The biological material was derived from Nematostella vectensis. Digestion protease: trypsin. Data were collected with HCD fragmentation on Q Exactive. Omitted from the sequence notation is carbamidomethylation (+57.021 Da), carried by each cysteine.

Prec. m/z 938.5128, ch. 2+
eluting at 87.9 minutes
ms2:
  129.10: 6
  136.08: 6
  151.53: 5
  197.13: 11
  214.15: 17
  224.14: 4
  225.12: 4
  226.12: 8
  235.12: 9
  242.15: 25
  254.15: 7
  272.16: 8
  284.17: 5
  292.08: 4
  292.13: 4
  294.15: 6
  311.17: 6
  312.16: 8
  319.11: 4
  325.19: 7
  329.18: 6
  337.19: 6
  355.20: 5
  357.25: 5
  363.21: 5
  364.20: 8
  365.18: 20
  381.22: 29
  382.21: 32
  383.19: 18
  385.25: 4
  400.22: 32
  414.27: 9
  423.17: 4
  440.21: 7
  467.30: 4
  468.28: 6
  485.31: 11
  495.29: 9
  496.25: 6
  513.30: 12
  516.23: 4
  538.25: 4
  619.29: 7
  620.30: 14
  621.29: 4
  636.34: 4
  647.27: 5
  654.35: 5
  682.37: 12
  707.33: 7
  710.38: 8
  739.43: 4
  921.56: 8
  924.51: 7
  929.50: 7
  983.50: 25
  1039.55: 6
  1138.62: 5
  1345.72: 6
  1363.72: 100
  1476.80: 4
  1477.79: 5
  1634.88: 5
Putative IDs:
- QLSAIPQVDTITIDPHK | 0.99
Molecular formula: C83H138N22O27
Mass error: +0.5 ppm
Protein match: Uncharacterized protein (NEMVEDRAFT_v1g70038, A7S7J2)
Position in protein: 413-429
Precursor neutral mass: 1875.011 Da
Assigned peaks: y12 at 1363.72 | b4 at 400.22 | b4-H2O at 382.21 | y3 at 381.22 | b2 at 242.15 | b4-NH3 at 383.19 | a2 at 214.15 | b5 at 513.30 | y12^2+ at 682.37 | a5 at 485.31 | b5-H2O at 495.29 | internal PH at 235.12 | internal LSA at 272.16 | internal PQ at 226.12 | y3-NH3 at 364.20 | b3-NH3 at 312.16 | y6 at 710.38 | internal PQV at 325.19 | internal PQVD at 440.21 | y8 at 924.51 | p-H2O^2+ at 929.50 | internal LSA-H2O at 254.15 | y4 at 496.25 | y9 at 1039.55 | b3 at 329.18 | y1-H2O at 129.10 | y12-H2O at 1345.72 | b3-H2O at 311.17 | y10 at 1138.62 | b14-H2O at 1477.79 | y15 at 1634.88 | y3-H2O at 363.21 | y2 at 284.17 | internal PQVDTI at 654.35 | y13 at 1476.80 | internal LSAI at 385.25 | b2-H2O at 224.14 | b2-NH3 at 225.12